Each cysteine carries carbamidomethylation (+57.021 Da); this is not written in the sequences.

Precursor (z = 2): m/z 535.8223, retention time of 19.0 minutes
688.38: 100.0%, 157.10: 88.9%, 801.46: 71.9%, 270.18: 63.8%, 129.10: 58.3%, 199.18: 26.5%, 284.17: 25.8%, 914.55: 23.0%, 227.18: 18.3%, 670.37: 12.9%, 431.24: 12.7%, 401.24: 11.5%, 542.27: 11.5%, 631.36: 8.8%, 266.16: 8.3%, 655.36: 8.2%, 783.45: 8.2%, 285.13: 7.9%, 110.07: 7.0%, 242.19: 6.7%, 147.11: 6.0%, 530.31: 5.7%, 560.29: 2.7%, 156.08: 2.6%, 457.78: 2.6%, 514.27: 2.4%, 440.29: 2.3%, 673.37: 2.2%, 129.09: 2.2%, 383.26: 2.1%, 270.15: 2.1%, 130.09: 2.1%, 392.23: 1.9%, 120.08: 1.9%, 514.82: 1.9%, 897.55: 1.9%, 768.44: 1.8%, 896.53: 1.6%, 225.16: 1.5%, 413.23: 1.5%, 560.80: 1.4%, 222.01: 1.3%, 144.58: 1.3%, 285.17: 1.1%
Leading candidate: (+43.01)-LLIGTVFHK
Posterior probability: 0.65
Not ruled out: (+43.01)-ILIGTVFHK [0.35]
Leucine and isoleucine cannot be told apart here.
Neutral mass: 1069.630 Da
Identified fragments for the leading candidate: 147.11 [y1], 284.17 [y2], 431.24 [y3], 530.31 [y4], 631.36 [y5], 688.38 [y6], 801.46 [y7], 401.24 [y7 2+], 914.55 [y8], 457.78 [y8 2+], 157.10 [b1], 270.18 [b2], 383.26 [b3], 440.29 [b4], 130.09 [y1-NH3], 266.16 [y2-H2O], 413.23 [y3-H2O], 670.37 [y6-H2O], 783.45 [y7-H2O], 392.23 [y7-H2O 2+], 129.10 [a1], 242.19 [a2], 199.18 [int LI-CO], 227.18 [int LI], 285.13 [int FH], 110.07 [H immonium], 120.08 [F immonium]

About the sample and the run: This sample is of Homo sapiens origin. The protein sample was treated with trypsin for digestion. The spectra were recorded with HCD fragmentation.